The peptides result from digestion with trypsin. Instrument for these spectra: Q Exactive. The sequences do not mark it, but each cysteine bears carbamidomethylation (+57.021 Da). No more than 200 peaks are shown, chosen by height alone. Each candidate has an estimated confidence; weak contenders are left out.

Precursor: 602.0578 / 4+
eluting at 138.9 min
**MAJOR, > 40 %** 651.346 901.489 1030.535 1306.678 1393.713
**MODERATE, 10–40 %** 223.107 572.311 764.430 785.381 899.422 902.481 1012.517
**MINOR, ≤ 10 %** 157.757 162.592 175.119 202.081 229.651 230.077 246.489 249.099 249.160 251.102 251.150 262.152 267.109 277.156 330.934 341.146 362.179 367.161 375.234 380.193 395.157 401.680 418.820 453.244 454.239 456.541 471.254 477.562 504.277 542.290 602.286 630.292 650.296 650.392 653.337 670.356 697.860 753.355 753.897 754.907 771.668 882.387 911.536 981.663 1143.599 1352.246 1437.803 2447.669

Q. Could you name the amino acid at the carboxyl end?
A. Arginine [R].

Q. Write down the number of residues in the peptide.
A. Number of residues: 20.

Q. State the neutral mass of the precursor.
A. Mass (neutral) 2404.202 Da, computed as (m/z − 1.00728) × 4.

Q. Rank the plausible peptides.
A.
* NDKLAQDNLSYIEHIFEISR, probability 99%

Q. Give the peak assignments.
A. 175.119 is y1, 202.081 is a2, 223.107 is int SY-CO, 230.077 is b2, 249.099 is int EH-H2O, 249.160 is int YI-CO, 251.102 is int SY, 251.150 is int HI, 262.152 is y2, 267.109 is int EH, 277.156 is int YI, 341.146 is b3-NH3, 375.234 is y3, 380.193 is int IEH, 453.244 is b4-H2O, 471.254 is b4, 504.277 is y4, 542.290 is b5, 572.311 is y9(2+), 651.346 is y5, 670.356 is b6, 753.897 is y12(2+), 764.430 is y6, 785.381 is b7, 882.387 is b8-NH3, 899.422 is b8, 901.489 is y7, 1012.517 is b9, 1030.535 is y8, 1143.599 is y9, 1306.678 is y10, 1393.713 is y11